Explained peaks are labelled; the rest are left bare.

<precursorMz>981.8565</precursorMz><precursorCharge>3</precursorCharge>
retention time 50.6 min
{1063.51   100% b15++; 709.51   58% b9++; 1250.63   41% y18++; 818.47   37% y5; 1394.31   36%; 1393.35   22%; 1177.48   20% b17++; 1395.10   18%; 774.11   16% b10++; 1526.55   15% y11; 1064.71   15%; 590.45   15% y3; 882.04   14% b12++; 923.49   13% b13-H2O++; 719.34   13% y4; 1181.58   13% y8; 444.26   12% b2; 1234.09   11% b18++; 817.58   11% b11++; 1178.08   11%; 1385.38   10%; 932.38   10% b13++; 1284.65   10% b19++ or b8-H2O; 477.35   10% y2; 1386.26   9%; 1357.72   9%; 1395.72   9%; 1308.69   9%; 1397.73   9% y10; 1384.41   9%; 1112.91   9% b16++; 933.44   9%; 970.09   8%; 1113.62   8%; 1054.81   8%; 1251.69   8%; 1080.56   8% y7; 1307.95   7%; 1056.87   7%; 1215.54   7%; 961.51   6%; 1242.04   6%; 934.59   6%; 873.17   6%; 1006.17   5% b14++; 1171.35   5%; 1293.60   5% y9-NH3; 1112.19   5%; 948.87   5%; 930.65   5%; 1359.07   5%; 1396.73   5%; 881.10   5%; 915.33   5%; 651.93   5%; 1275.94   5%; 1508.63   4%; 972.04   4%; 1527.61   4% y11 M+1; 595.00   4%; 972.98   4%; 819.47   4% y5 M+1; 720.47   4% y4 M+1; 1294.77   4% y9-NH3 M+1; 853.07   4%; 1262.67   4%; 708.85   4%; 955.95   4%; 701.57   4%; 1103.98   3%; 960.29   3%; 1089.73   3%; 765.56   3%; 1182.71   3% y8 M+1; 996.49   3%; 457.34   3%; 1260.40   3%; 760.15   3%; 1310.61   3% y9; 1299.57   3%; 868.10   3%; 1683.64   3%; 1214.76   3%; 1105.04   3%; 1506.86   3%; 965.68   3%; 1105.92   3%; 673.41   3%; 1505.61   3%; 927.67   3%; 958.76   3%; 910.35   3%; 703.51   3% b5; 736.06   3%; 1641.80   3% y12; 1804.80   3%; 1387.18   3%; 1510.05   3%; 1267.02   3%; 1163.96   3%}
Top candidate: [TMT6plex]-VDASTQK[TMT6plex]NDESETFDVELTK[TMT6plex] [0.99]
Modified residues: a TMT 6/10/11-plex tag on the N-terminus, a TMT 6/10/11-plex tag on K7 and a TMT 6/10/11-plex tag on K20; Molecular formula: C118[13C]12H210N27[15N]3O46; Calculated monoisotopic mass: 2942.5329 Da; Precursor mass error: +5.0 ppm; Share of listed intensity explained: 54%; Backbone bonds with an ion: 13 of 19; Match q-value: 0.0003; Protein's organism: Mus musculus; Order not fixed by the main ion series: V1-D2, A3-T5, Q6-N8, T19-K20

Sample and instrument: Sampled organism(s): Mus musculus. Protease used: trypsin. Instrument used: LTQ Orbitrap Velos. Fragmentation used: CID. Low-resolution MS/MS; allow 0.5 m/z on fragment masses.